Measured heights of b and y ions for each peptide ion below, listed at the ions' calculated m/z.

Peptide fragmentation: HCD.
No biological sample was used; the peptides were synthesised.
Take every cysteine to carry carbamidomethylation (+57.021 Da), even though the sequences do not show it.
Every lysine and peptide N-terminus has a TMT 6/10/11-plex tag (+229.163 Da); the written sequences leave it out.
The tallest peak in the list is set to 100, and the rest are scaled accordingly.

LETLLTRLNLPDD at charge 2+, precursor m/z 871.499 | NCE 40
343.254 77 b1
346.124 89 y3
459.209 8 y4
472.297 81 b2
528.834 22 b7++
573.345 60 b3
585.376 8 b8++
642.398 52 b9++
686.429 100 b4
698.940 8 b10++
799.513 78 b5
804.980 26 b12++
842.437 10 y7
900.560 23 b6
943.484 11 y8
1169.652 10 y10
1270.700 23 y11
1399.743 14 y12

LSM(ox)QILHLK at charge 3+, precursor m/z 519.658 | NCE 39
313.713 44 y3++
343.254 10 b1
370.255 6 y4++
376.276 84 y1
426.797 2 y5++
430.286 13 b2
489.360 100 y2
534.807 1 b7++
577.322 20 b3
626.419 63 y3
705.380 29 b4
739.503 19 y4
818.464 12 b5
852.587 1 y5
931.548 6 b6

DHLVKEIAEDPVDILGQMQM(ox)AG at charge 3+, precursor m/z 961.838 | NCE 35
147.076 2 y2
294.112 13 y3
345.197 14 b1
422.170 4 y4
482.256 4 b2
526.337 4 b5++
553.211 3 y5
590.858 14 b6++
595.340 6 b3
647.400 14 b7++
682.919 13 b8++
694.409 5 b4
747.440 17 b9++
804.953 99 b10++
853.480 6 b11++
903.014 12 b12++
960.528 100 b13++
1017.070 24 b14++
1073.612 7 b15++
1102.122 6 b16++
1166.152 7 b17++
1180.709 2 b6
1293.793 2 b7
1364.830 1 b8
1608.900 4 b10

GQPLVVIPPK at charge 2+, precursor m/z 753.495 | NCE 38
287.192 14 b1
376.276 46 y1
415.250 49 b2
473.328 22 y2
512.303 5 b3
570.381 100 y3
625.387 22 b4
683.465 11 y4
724.456 35 b5
782.534 3 y5
823.524 38 b6
881.602 2 y6
936.608 22 b7
1091.739 2 y8